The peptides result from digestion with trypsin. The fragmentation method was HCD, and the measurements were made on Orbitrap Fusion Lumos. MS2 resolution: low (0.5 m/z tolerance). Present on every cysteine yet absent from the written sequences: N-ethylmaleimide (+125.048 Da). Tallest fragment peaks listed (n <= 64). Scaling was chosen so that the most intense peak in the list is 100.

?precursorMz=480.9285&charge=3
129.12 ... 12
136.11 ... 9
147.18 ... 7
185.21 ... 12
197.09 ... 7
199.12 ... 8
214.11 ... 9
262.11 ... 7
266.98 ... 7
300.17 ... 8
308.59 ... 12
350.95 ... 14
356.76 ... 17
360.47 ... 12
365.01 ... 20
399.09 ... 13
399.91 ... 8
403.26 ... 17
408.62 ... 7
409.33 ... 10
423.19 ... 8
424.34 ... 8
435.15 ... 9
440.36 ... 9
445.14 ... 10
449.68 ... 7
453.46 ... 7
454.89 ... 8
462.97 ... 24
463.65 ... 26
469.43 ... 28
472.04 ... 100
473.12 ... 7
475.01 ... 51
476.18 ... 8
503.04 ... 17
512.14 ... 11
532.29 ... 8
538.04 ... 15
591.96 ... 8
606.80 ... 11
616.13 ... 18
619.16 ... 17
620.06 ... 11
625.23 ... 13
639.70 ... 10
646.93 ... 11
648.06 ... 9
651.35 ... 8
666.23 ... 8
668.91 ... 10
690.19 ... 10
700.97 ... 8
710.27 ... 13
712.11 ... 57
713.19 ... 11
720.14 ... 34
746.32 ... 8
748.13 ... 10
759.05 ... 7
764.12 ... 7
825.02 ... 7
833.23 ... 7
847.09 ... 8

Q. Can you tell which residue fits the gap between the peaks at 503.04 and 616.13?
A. Gap 113.09: leucine or isoleucine (L/I), residue mass 113.08.

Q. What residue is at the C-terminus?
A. K = lysine.

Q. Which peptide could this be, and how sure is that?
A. NNHHLLSIIHDK [99%]

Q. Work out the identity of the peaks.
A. 262.11 (y2), 399.09 (y3), 512.14 (y4), 625.23 (y5), 712.11 (y6), 356.76 (y6^2), 606.80 (y10^2), 503.04 (b4), 616.13 (b5), 308.59 (b5^2), 365.01 (b6^2), 408.62 (b7^2), 475.01 (precursor-18^3), 713.19 (y6 13C)

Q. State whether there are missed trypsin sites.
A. Zero.

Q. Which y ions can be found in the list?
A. y2, y3, y4, y5, y6 and y10.